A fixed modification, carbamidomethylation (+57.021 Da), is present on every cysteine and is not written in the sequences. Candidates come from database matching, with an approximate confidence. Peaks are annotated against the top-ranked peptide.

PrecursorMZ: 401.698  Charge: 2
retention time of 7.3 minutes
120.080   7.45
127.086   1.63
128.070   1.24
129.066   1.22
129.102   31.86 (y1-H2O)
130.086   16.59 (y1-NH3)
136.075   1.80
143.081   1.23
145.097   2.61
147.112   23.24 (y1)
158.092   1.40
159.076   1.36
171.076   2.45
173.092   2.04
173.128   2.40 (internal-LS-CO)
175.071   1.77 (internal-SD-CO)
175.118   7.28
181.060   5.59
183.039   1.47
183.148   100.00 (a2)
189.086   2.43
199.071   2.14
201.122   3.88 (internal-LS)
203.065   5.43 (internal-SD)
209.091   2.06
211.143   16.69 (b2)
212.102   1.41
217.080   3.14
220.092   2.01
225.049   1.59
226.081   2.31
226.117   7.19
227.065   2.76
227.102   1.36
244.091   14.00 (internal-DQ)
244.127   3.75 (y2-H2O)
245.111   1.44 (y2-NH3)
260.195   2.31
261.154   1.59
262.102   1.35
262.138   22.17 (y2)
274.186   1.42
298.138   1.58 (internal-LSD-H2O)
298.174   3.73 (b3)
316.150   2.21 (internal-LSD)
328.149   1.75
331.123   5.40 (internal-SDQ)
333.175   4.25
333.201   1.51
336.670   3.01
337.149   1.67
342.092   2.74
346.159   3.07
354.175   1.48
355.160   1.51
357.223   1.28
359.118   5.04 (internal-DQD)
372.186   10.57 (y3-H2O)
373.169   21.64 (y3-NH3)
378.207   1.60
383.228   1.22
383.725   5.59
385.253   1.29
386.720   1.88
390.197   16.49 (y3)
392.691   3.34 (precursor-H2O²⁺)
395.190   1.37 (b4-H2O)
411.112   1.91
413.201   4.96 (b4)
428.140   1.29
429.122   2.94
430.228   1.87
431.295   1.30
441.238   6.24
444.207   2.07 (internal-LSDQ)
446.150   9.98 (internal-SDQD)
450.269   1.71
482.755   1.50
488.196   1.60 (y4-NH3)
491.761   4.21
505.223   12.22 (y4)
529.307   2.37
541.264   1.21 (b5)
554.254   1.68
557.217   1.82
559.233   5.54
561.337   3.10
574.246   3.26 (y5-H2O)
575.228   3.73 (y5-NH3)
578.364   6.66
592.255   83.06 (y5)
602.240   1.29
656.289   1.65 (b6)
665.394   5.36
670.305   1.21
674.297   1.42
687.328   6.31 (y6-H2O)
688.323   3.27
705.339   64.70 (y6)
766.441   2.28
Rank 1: PLSDQDK
Chance of being right: 0.99
Also possible: none close
PTMs: none
Chemical formula: C33H55N9O14
Calculated mass: 801.3868 Da
Explained intensity: 75%
Bonds covered: 6 of 6
Protein match: Glycogen phosphorylase, muscle form (Pygm, Q9WUB3)
Location: 4-10
Organism: Mus musculus
Order not fixed by the main ion series: none

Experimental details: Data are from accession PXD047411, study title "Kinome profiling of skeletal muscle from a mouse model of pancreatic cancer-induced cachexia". The sample was sourced from Mus musculus. Recorded for this sample: strain: C57BL/6J; material: quadriceps muscle; extract: multiplexed kinase inhibitor bead enrichment. Proteolysis was carried out with trypsin. The instrument was Q Exactive HF, and the fragmentation method was HCD.